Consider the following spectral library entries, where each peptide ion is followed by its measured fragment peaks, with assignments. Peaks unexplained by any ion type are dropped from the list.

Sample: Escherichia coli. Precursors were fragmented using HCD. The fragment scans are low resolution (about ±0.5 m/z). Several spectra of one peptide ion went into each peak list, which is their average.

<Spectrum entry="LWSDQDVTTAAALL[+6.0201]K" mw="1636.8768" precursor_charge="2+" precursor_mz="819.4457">
<peak_mz>266.2 272.2 300.2 379.2 387.2 450.4 502.1 521.4 592.5 613.2 630.3 693.4 794.5 1008.6 1028.5 1251.8 1338.7</peak_mz>
<intensity>2034 10000 5678 2054 1816 3488 1480 2759 2473 1544 1889 2418 5469 2398 2307 1456 3585</intensity>
<ion>"y2" "a2" "b2" "y3" "b3" "y4" "b4" "y5" "y6" "b5-NH3" "b5" "y7" "y8" "y10" "b9-H2O" "y12" "y13"</ion>
</Spectrum>
Conf.: 0.99

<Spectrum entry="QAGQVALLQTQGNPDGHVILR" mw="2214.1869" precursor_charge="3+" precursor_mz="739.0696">
<peak_mz>257.2 288.3 347.7 367.3 368.2 401.4 453.9 466.2 496.9 500.4 603.3 637.6 650.4 653.9 694.5 709.4 733.5 763.4 765.6 831.2 866.8 906.6 907.7 1020.6 1021.6 1077.7 1078.6 1205.7 1206.7 1291.7 1306.7 1307.8 1417.8 1434.8</peak_mz>
<intensity>2447 1627 977 1132 2795 2619 2860 1221 1319 1609 814 1302 2159 1694 3322 3823 1285 1597 990 1170 2889 10000 5084 1966 887 5097 2411 1832 1297 861 2400 2022 857 831</intensity>
<ion>"b3" "y2" "y6^2" "b4-H2O" "b4-NH3" "y3" "y8^2" "b5-H2O" "b10-H2O^2" "y4" "y11^2" "y5" "b7-H2O" "y12^2 or y18^3" "y6" "y13-H2O^2 or y13-NH3^2" "prec-H2O^3" "b8-H2O" "y14-H2O^2" "y15^2" "y16^2" "y8" "y8 M+1" "y9" "y9 M+1" "y10" "y10 M+1" "y11" "y11 M+1" "b13-H2O" "y12" "y12 M+1" "y13-NH3" "y13"</ion>
</Spectrum>
Conf.: 0.99

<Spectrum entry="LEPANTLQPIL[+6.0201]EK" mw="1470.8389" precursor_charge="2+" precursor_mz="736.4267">
<peak_mz>340.3 605.4 615.6 715.5 716.4 722.5 733.5 846.6 847.5 947.6 948.6 1043.6 1044.6 1060.6 1061.7 1062.7 1077.5 1132.7 1133.7 1229.7 1230.7</peak_mz>
<intensity>535 7300 10000 941 2397 232 2195 3079 900 2830 1285 536 702 521 5269 1736 1467 3245 1694 5093 1781</intensity>
<ion>"b3" "y5" "y11^2" "y6-H2O" "y6-NH3" "b7-NH3" "y6" "y7" "y7 M+1" "y8" "y8 M+1" "y9-H2O" "y9-NH3" "b10-NH3" "y9" "y9 M+1" "b10" "y10" "y10 M+1" "y11" "y11 M+1"</ion>
</Spectrum>
Conf.: 0.99